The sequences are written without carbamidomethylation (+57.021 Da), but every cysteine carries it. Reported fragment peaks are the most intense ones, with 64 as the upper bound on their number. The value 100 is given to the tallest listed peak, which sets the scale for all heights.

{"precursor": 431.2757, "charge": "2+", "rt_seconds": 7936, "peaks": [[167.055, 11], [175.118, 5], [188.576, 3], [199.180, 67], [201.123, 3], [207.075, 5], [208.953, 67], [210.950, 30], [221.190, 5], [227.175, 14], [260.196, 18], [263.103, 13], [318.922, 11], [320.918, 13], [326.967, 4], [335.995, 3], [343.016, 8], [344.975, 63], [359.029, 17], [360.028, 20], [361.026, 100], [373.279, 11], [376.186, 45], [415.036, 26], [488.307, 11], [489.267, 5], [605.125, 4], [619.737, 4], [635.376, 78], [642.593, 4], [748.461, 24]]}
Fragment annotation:
260.196,y2
373.279,y3
488.307,y4
635.376,y5
748.461,y6
227.175,b2
489.267,b4
199.180,a2
376.186,internal LFD
Ranking:
1) LLFDLLK (prob. 0.98)
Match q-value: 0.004
From protein: ATPase dynein-related AAA domain-containing protein (aq_2011, O67811)
Position in protein: 859-865
Observed mass: 860.537 Da

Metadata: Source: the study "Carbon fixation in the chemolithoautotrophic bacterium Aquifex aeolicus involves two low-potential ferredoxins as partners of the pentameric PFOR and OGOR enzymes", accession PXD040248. Taxon: Aquifex aeolicus. The sample: strain: VF5; material: cells; medium: SME mineral medium with H2/CO2 and thiosulfate; time: late exponential phase; extract: soluble fraction. Proteins were cut into peptides with trypsin. MS/MS on Q Exactive, fragmentation by HCD.